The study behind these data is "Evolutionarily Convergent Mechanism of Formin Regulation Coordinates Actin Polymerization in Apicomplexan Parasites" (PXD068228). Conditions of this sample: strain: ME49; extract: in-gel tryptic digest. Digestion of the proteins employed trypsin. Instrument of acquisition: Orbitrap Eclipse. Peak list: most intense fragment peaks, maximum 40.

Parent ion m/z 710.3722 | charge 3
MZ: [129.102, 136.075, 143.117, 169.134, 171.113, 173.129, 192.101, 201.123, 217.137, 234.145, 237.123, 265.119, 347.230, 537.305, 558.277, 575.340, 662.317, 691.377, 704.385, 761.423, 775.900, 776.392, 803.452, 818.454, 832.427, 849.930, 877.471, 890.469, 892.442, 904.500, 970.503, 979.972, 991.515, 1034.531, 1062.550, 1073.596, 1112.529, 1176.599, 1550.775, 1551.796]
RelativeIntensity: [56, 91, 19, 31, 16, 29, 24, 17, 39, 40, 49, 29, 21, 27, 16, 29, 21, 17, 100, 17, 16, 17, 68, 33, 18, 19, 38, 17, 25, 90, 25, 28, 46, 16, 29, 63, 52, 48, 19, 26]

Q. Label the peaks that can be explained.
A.
ion	m/z
y(2)	234.145
y(3)	347.230
y(5)	575.340
y(6)	704.385
y(7)	803.452
y(8)	904.500
y(14)(2+)	775.900
b(2)	265.119
b(8)	892.442
b(10)	1112.529
y(1)-H2O	129.102
a(2)	237.123
int GL-CO	143.117
int GL	171.113
int TV-CO	173.129
int TV	201.123
Imm-Y	136.075

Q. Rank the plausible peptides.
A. YTSVKPESYGLTVEDILSK (99%)
Likely also present: LMNATEIQEMLK, charge 2, m/z 710.86; its peaks: y(6) 761.423, y(7) 890.469, y(8) 991.515, y(9) 1062.550, y(10) 1176.599